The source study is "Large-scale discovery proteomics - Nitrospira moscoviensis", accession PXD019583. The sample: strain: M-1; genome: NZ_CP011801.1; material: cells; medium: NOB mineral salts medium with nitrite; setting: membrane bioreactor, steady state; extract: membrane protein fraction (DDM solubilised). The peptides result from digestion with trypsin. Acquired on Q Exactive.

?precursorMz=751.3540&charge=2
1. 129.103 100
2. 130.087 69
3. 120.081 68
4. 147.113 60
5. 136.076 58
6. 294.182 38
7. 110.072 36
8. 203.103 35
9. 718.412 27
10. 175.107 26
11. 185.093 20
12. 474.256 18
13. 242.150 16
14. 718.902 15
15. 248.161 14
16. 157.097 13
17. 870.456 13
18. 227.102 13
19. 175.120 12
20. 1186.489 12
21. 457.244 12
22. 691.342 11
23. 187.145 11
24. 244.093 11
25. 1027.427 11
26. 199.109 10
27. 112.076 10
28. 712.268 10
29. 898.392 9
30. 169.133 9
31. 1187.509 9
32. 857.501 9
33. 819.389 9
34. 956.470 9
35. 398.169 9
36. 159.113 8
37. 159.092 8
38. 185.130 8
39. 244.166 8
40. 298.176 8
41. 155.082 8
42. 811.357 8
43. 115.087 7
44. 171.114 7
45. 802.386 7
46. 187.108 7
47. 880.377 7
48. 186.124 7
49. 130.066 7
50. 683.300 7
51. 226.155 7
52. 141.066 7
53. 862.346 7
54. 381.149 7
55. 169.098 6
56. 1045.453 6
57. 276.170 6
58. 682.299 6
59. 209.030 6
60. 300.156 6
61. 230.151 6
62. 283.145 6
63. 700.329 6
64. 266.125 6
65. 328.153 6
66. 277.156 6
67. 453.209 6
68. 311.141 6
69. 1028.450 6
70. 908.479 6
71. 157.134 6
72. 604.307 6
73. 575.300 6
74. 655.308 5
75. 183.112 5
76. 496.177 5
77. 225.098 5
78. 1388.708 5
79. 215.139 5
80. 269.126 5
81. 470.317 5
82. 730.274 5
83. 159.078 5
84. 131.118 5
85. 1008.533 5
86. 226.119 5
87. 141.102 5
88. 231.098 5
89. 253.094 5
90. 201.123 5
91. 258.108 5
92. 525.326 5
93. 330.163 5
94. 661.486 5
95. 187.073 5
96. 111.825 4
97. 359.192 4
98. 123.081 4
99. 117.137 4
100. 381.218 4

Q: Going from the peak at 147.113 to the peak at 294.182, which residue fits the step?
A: That is a gap of 147.069, so it matches phenylalanine (F) (residue mass 147.068).

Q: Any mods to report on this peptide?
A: No reportable modification.

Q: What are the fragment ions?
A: {"147.113": "y1 +K", "294.182": "y2 +F", "457.244": "y3 +Y", "604.307": "y4 +F", "691.342": "y5 +S", "819.389": "y6 +Q", "956.470": "y7 +H", "203.103": "b2 +TT", "683.300": "b6", "811.357": "b7 +Q", "898.392": "b8 +S", "1045.453": "b9 +F", "129.103": "y1-H2O", "130.087": "y1-NH3", "276.170": "y2-H2O", "277.156": "y2-NH3", "802.386": "y6-NH3", "185.093": "b2-H2O", "298.176": "b3-H2O", "880.377": "b8-H2O", "1028.450": "b9-NH3", "175.107": "a2", "655.308": "a6", "187.145": "int. TI-CO", "215.139": "int. TI", "225.098": "int. DH-CO", "253.094": "int. DH", "266.125": "int. HQ", "283.145": "int. FY-CO", "311.141": "int. FY", "330.163": "int. TID", "381.149": "int. DHQ", "398.169": "int. SFY", "496.177": "int. DDHQ", "110.072": "immonium H", "120.081": "immonium F", "136.076": "immonium Y"}

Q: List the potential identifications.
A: TTIDDHQSFYFK 99%

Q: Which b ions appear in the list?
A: b2, b6, b7, b8 and b9.

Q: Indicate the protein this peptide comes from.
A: Putative TonB-dependent receptor (NITMOv2_0554, A0A0K2G7T3), residues 313 to 324.

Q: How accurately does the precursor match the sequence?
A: Against the calculated m/z of 751.3515, the error is +3.3 ppm.

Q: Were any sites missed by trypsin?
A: There are none.